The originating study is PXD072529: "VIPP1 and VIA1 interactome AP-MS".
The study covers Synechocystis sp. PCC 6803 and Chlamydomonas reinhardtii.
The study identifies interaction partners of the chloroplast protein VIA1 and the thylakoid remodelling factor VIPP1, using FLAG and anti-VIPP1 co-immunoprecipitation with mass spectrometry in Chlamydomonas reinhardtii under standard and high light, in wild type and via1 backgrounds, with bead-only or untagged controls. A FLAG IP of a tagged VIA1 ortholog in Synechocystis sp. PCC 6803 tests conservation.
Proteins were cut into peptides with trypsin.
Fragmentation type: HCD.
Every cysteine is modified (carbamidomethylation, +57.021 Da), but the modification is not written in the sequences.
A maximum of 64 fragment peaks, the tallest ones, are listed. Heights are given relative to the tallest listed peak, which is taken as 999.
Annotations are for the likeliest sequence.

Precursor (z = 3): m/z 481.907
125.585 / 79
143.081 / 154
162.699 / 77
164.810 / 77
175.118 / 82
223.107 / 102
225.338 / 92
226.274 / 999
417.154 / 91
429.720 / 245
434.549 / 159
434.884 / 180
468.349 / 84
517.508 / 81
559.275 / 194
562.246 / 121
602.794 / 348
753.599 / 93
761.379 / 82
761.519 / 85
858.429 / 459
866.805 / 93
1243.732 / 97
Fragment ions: y1 +R = 175.118, y4 +EEE = 562.246, y6 +AK = 761.379, y7 +P = 858.429, y7++ = 429.720, y10++ +TSA = 559.275, y11++ +S = 602.794, y12+++ +P = 434.549, b2 +AA = 143.081, y12+++ isotope = 434.884
Shortlist: {"AAPSTSAPAKEEER": 0.99}
Chemical formula: C59H98N18O24
Calculated monoisotopic mass: 1442.7001 Da
Protein match: Uncharacterized protein (CHLRE_11g478800v5, A0A2K3D8I4)
Residues: 508-521
Neutral mass: 1442.699 Da